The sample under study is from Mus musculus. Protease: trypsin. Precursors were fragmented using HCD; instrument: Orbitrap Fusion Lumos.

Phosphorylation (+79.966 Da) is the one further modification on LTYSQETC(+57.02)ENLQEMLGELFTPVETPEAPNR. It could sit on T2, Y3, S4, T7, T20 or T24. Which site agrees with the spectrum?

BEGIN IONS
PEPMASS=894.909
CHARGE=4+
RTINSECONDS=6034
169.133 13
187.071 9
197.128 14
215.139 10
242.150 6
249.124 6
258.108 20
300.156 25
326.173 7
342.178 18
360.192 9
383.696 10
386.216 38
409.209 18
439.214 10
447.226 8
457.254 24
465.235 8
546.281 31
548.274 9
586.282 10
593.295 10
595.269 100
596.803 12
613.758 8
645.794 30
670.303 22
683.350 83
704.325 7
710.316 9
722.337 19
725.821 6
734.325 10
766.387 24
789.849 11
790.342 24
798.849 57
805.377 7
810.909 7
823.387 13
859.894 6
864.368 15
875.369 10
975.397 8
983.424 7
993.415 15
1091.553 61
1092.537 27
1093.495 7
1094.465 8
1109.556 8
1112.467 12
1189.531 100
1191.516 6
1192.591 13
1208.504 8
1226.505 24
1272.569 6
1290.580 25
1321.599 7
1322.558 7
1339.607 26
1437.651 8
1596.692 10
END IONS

The peptide is LTYSQETC(+57.02)ENLQEMLGELFTPVET(+79.97)PEAPNR; the site is T24. Modification at T24 explains y(10)(2+) at 595.269, y(7) at 864.368 and y(10) at 1189.531; modification at T20 does not. The site that agrees with y(10)(2+) at 595.269, y(11)(2+) at 645.794 and y(10) at 1189.531 is T24 and not T7. The fragment evidence, y(10)(2+) at 595.269, y(11)(2+) at 645.794 and y(10) at 1189.531, agrees with T24 but not with S4.

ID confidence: very high
Ions assigned: 595.27 y(10)(2+), 1189.53 y(10), 683.35 y(6), 1091.55 y(10)-98, 386.22 y(3), 546.28 y(10)-98(2+), 645.79 y(11)(2+), 300.16 internal LGE, 1290.58 y(11), 1226.51 b(10), 457.25 y(4), 766.39 y(7)-98, 258.11 internal QE, 722.34 b(6), 342.18 y(6)(2+), 864.37 y(7), 993.42 y(8), 197.13 b(2)-18, 1192.59 y(11)-98, 823.39 b(7), 1112.47 b(9), 596.80 y(11)-98(2+), 593.30 b(5), 383.70 y(7)-98(2+), 215.14 b(2), 1596.69 b(13), 187.07 internal GE, 360.19 b(3)-18, 710.32 y(12)-18(2+), 975.40 y(8)-18, 1437.65 y(12), 465.24 b(4), 447.23 b(4)-18, 1208.50 b(10)-18, 326.17 internal PVE, 983.42 b(8), 805.38 b(7)-18, 1322.56 b(11)-17, 704.33 b(6)-18, 242.15 internal LQ, 249.12 internal FT, 1272.57 y(11)-18, 859.89 y(15)-18(2+)